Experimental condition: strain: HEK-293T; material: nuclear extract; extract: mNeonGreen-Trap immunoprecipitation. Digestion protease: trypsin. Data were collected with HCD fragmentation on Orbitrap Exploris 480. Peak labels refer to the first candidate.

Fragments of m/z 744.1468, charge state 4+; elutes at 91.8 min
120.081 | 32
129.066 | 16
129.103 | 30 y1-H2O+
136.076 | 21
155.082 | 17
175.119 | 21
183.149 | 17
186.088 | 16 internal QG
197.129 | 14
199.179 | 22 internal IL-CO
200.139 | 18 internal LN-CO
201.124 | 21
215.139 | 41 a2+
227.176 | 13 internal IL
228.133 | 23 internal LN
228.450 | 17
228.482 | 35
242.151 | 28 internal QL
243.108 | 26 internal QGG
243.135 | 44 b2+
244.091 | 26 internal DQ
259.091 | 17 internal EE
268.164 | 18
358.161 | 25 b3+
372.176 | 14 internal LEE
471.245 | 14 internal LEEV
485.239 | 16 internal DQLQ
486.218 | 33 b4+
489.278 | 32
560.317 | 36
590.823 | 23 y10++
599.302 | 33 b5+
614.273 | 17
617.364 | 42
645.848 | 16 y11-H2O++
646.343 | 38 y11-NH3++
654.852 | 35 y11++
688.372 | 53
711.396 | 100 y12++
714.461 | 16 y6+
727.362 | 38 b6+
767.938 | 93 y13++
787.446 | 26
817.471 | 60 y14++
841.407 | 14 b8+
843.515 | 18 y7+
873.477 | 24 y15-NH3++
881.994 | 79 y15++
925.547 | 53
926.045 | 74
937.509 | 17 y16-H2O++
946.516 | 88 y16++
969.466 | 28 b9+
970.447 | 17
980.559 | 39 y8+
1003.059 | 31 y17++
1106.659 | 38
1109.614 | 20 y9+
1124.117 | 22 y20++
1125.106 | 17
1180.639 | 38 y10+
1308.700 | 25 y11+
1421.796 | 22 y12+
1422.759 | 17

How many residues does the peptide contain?
Length: 26 residues.

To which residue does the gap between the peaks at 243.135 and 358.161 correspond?
gap=115.026; residue=aspartate (D); residue mass=115.027

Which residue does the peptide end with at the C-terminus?
It is lysine (K).

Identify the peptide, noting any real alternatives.
  LEDQLQGGQLEEVILQAEHELNLARK - near certain

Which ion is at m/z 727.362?
Ion b6+ is the peak at m/z 727.362: the first 6 residues (LEDQLQ), charge 1+.